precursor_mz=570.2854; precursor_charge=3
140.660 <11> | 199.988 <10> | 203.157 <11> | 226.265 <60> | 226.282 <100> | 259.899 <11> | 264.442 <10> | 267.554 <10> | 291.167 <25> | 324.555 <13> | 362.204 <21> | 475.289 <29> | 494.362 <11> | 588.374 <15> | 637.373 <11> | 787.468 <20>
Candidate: M[+15.9949]TGISDTEAAQLIASGK (90%)
Measured neutral mass: 1707.834 Da; Stretches of unproven order: M1-A9, A10-Q11, S15-K17
Ion assignments:
291.167 y3
362.204 y4
475.289 y5
588.374 y6
787.468 y8

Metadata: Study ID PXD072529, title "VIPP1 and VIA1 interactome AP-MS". Species listed for the study: Synechocystis sp. PCC 6803 and Chlamydomonas reinhardtii. Sample conditions: extract: co-immunoprecipitation eluate, in-gel trypsin digest. The peptides result from digestion with trypsin. The technique used to fragment the peptides was HCD.